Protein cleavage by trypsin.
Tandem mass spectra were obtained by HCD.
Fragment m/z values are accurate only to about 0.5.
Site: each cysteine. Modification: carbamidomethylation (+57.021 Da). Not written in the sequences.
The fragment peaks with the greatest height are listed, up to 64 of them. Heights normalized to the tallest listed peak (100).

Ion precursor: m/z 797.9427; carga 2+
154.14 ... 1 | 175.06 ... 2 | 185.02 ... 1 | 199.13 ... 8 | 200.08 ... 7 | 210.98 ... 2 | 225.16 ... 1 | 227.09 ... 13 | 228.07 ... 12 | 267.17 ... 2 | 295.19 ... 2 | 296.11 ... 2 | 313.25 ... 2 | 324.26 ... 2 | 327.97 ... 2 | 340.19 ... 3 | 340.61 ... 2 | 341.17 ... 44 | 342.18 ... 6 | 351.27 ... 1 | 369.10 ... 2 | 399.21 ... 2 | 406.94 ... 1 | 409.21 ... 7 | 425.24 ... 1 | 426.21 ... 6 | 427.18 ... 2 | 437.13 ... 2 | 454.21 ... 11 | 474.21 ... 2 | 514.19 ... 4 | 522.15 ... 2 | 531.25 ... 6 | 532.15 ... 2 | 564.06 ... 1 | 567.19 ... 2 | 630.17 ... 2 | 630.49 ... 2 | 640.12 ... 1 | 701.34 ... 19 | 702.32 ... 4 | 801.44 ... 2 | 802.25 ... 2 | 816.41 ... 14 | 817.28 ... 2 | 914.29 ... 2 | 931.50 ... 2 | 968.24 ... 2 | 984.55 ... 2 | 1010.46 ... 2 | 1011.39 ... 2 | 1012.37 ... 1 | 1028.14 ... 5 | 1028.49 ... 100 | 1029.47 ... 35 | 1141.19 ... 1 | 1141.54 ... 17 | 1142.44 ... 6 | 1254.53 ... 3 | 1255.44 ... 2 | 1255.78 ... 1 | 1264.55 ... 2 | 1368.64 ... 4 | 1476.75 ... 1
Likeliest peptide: ILNLLPDDAVGPTTR [99%]
Mods: none | Theoretical neutral mass: 1593.8726 Da | Error: -1.1 ppm | Matched intensity: 78% | Cleavages seen: 11 of 14 | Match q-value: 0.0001
Peak annotations: y1 at 175.06; a2 at 199.13; b2 at 227.09; b3 at 341.17; y8^2+ at 409.21; a4 at 426.21; b4 at 454.21; y4 at 474.21; y5-NH3 at 514.19; y5 at 531.25; y5 isotope at 532.15; y6 at 630.17; y7 at 701.34; y7 isotope at 702.32; y8 at 816.41; y8 isotope at 817.28; y9 at 931.50; y10-H2O at 1010.46; y10 at 1028.49; y10 isotope at 1029.47; y11 at 1141.54; y11 isotope at 1142.44; y12 at 1254.53; y12 isotope at 1255.44; y13 at 1368.64